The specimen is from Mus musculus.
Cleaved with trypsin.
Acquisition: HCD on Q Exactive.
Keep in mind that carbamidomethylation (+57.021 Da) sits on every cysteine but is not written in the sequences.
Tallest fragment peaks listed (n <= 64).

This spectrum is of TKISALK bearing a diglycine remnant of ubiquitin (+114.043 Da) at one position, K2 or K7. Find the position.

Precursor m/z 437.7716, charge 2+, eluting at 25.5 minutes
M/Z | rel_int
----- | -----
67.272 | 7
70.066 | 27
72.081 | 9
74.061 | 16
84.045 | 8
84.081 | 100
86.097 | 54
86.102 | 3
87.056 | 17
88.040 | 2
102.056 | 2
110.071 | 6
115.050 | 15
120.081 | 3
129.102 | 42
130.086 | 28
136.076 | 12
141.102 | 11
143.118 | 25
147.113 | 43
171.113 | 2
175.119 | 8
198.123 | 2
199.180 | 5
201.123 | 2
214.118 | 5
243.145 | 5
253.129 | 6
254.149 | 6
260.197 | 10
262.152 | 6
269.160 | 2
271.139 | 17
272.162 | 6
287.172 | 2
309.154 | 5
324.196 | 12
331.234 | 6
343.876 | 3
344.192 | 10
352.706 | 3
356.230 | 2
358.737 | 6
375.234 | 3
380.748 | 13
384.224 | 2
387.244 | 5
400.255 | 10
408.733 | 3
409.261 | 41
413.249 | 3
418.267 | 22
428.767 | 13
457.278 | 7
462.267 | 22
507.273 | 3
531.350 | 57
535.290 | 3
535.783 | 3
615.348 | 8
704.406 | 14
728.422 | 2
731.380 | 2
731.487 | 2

K2 accounts for y(1) at 147.113, y(4) at 418.267 and y(5) at 531.350, which K7 cannot do. Result: site K2, TK(gg)ISALK.

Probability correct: 99%
Matched peaks: 74.061 (a(1)), 84.081 (imm K-NH3), 86.097 (imm L/I), 129.102 (y(1)-H2O), 130.086 (y(1)-NH3), 147.113 (y(1)), 201.123 (y(4)-NH3++), 254.149 (int ISA-H2O), 260.197 (y(2)), 272.162 (int ISA), 331.234 (y(3)), 344.192 (b(2)), 387.244 (y(6)++), 400.255 (y(4)-H2O), 418.267 (y(4)), 428.767 (parent-H2O++), 457.278 (b(3)), 531.350 (y(5)), 615.348 (b(5)), 728.422 (b(6))